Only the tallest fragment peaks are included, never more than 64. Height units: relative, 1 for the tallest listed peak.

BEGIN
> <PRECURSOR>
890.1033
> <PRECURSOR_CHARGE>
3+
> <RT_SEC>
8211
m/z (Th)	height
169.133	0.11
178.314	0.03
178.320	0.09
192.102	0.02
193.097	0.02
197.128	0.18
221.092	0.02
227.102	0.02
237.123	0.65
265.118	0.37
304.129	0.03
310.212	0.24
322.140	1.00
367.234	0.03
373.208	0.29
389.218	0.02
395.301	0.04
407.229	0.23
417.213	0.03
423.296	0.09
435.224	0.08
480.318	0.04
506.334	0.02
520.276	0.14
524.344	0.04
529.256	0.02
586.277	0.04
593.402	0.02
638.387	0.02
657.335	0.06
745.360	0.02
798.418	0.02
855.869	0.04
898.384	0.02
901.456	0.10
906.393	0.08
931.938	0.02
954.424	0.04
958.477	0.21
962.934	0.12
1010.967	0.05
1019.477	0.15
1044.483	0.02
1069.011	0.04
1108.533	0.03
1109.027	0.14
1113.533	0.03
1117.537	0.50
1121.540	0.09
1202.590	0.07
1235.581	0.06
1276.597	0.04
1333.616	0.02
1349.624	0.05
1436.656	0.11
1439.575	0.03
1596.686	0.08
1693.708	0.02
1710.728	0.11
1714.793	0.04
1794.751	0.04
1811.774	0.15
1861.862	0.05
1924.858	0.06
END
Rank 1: TYGLPVLLTNC(+57.02)SNNYGPFHFPEK (confidence 0.75) / TYGLPVLITNC(+57.02)SNNYGPFHFPEK (confidence 0.25)
Mass alone cannot separate the I and L versions.
Fragment matches, taking the likeliest candidate: 373.208 is y3 +PEK | 520.276 is y4 +F | 657.335 is y5 +H | 901.456 is y7 +PF | 958.477 is y8 +G | 1121.540 is y9 +Y | 1235.581 is y10 +N | 1349.624 is y11 +N | 1436.656 is y12 +S | 1596.686 is y13 +C(+57.02) | 1710.728 is y14 +N | 855.869 is y14++ | 1811.774 is y15 +T | 906.393 is y15++ | 1924.858 is y16 +L | 962.934 is y16++ | 1019.477 is y17++ +L | 1069.011 is y18++ +V | 1117.537 is y19++ +P | 1202.590 is y21++ +GL | 265.118 is b2 +TY | 322.140 is b3 +G | 435.224 is b4 +L | 1693.708 is y14-NH3 | 1794.751 is y15-NH3 | 954.424 is y16-NH3++ | 1010.967 is y17-NH3++ | 1108.533 is y19-H2O++ | 1109.027 is y19-NH3++ | 304.129 is b3-H2O | 417.213 is b4-H2O | 237.123 is a2 | 407.229 is a4 | 169.133 is PV-CO internal | 193.097 is YG-CO internal | 197.128 is PV internal | 221.092 is YG internal | 227.102 is PE internal | 310.212 is LPV internal | 367.234 is GLPV internal | 423.296 is LPVL internal | 524.344 is PVLLT internal | 529.256 is PFHF internal | 638.387 is PVLLTN internal

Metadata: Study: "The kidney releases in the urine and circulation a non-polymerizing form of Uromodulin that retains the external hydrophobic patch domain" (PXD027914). The sample was digested using trypsin. Tandem mass spectra were obtained by HCD.